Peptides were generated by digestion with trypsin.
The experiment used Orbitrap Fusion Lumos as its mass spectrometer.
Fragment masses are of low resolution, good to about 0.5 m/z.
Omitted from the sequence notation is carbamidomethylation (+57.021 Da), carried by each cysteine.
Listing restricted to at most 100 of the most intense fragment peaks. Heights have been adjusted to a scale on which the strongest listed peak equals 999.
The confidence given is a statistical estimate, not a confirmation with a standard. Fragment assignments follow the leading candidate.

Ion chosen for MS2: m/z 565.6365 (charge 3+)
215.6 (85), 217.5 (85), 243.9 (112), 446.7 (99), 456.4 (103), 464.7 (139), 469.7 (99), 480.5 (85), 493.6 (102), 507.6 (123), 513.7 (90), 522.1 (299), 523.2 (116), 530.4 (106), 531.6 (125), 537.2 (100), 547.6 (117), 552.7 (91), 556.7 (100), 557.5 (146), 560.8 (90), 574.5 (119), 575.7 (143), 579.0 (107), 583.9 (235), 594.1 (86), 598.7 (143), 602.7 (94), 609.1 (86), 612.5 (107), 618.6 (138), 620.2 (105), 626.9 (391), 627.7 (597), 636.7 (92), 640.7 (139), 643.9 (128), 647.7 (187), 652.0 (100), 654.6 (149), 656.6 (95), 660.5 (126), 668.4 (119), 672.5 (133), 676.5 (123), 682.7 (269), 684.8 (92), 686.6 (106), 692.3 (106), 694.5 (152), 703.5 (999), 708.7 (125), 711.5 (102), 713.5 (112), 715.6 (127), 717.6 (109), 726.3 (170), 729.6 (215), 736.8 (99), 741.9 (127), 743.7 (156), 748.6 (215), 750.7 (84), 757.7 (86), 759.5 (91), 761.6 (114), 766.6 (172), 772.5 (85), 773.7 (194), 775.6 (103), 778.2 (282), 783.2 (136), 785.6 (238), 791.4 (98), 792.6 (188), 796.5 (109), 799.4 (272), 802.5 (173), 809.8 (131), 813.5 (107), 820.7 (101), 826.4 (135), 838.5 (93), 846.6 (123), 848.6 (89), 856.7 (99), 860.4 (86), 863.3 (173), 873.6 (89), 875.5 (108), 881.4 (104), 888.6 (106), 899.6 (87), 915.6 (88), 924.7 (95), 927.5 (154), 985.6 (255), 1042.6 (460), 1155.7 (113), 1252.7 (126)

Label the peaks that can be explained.
660.5  y5
888.6  y7
985.6  y8
493.6  y8++
1042.6  y9
1155.7  y10
1252.7  y11
626.9  y11++
791.4  y14++

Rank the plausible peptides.
IEAEPLGPDLEDLKR [0.99]

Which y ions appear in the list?
y5, y7, y8, y9, y10, y11 and y14.

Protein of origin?
Dystrophin (DMD, A0A6J0TE40), residues 498 to 512.

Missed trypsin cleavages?
Cleavage did not occur after K14; the total is 1.